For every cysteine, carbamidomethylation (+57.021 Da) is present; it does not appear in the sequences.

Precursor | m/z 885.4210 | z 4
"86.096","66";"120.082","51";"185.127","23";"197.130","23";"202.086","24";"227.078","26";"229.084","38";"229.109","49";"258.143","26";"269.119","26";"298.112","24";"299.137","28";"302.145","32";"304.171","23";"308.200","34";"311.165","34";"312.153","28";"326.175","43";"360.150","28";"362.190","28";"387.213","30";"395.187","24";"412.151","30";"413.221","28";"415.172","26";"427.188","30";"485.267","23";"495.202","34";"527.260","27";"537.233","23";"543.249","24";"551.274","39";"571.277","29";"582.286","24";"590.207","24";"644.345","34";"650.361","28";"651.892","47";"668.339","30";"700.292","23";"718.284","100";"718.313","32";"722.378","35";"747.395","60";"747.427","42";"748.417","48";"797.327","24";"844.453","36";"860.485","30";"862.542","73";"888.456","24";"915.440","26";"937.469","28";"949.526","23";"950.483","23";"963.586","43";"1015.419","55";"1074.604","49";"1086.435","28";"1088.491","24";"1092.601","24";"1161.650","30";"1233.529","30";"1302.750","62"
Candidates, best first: {"NNWPPLPSNFPVGPCFYQDFSVDIPVEFQK": 0.60, "anything else": 0.40}
Fragment matches: immonium L/I 86.096 | y6 747.395 | immonium F 120.082 | y9 1074.604 | y4 551.274 | b4-NH3 495.202 | y7 860.485 | y5 650.361 | y2-NH3 258.143 | b3 415.172 | y18 2+ 1088.491

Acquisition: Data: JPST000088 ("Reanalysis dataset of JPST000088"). The sample under study is from Homo sapiens. Digestion was done with trypsin. Measured on TripleTOF 5600.